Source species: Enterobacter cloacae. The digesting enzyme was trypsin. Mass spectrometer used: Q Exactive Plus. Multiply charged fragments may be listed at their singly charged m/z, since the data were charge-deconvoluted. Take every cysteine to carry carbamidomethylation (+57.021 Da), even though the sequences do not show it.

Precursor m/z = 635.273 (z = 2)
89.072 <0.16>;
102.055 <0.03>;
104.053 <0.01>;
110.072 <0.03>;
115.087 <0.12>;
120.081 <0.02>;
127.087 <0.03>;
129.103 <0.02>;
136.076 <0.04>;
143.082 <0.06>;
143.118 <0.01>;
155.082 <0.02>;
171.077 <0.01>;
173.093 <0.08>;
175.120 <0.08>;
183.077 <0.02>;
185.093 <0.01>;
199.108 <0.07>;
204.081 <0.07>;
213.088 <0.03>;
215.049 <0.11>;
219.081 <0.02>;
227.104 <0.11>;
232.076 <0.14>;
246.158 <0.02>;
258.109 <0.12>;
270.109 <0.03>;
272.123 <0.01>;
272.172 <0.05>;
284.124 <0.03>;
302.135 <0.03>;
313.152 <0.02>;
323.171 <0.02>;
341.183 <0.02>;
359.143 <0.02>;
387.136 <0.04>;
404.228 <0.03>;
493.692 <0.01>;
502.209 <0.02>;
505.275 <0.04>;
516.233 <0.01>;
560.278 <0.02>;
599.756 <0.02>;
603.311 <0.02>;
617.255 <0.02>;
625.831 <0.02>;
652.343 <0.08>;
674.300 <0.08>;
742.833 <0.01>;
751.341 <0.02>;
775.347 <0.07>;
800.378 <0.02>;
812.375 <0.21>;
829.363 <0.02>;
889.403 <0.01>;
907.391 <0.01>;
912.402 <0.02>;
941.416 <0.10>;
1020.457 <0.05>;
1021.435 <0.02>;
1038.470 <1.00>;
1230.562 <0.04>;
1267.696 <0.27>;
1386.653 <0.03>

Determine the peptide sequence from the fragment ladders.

The neutral mass is 1268.531 Da for the 2+ precursor at m/z 635.273.

y ladder as read from the C-terminus, with water plus a proton (19.018) as the base:
y1 175.120: +156.102 = R
y3 404.228: +229.108 = a gap, perhaps Q + T
y4 505.275: +101.047 = T
y5 652.343: +147.068 = F
y6 812.375: +160.032 = C(+57.02)
y7 941.416: +129.041 = E
y8 1038.470: +97.054 = P
From the last y ion to the whole peptide (MH+): 231.07 = a gap, perhaps A + C(+57.02)

That gives {231.07}PECFT{229.108}R; these steps do not settle the rest.

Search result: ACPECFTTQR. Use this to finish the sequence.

- AC(cam): calculated 231.068, observed 231.07
- TQ: calculated 229.106, observed 229.108
Peptide mass: 1268.528 Da (calculated).

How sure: 99%
Identified fragments:
- y1+, 175.12
- y3+, 404.23
- y4+, 505.28
- y5+, 652.34
- y6+, 812.38
- y7+, 941.42
- y8+, 1038.47
- y9++, 599.76
- b2+, 232.08
- y8-H2O+, 1020.46
- a2+, 204.08
- PE-CO internal, 199.11
- PE internal, 227.10
- CPE internal, 387.14
- immonium E, 102.06
- immonium F, 120.08